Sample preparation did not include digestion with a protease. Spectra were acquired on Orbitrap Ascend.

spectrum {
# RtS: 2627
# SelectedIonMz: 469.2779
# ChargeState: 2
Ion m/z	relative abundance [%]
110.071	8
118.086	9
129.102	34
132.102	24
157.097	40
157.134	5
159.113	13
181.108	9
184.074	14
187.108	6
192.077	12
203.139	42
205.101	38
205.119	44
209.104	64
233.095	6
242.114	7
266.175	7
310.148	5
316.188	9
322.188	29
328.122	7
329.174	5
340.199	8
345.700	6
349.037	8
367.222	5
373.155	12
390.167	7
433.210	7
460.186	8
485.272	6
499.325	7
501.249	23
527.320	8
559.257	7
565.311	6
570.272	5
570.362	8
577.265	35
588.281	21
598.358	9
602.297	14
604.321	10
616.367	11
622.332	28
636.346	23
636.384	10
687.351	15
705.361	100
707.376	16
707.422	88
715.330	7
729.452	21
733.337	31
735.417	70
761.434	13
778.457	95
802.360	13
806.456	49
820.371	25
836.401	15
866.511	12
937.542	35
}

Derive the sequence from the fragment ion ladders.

The precursor ion (m/z 469.2779, charge 2+) has a neutral mass of 936.541 Da.

y series, C-terminal end first, starting from the mass of water plus a proton (19.018):
y1 132.102: +113.084 = L/I
y2 203.139: +71.037 = A
y? 616.367: +413.228 = a gap, not read here
y? 729.452: +113.085 = L/I
y? 866.511: +137.059 = H
From the final y ion to the whole peptide (MH+): 71.04 = A

b series (read from the N-terminus; start 1.007, a proton):
b2 209.104: +208.097 = a gap consistent with A + H
b3 322.188: +113.084 = L/I
b5 565.311: +243.123 = a gap consistent with D + K, or R + S
b6 636.346: +71.035 = A
b7 735.417: +99.071 = V
b8 806.456: +71.039 = A
Going from the last b ion to the whole peptide (MH+ minus water): 113.08 = L/I

That gives AHL[243.123 Da]AVAL; these steps do not settle the rest. L stands for leucine or isoleucine, which have the same mass.

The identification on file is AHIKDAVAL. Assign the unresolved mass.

243.123 = KD (calculated 243.122)
Calculated mass 936.539 Da; observed 936.541 Da.

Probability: 0.99
Fragment ions: {"immonium H": 110.07, "y1": 132.10, "a2": 181.11, "y2": 203.14, "b2": 209.10, "b3": 322.19, "b5": 565.31, "y6-H2O": 598.36, "y6": 616.37, "b6": 636.35, "a7": 707.42, "y7": 729.45, "b7": 735.42, "a8": 778.46, "b8": 806.46, "y8": 866.51, "p": 937.54}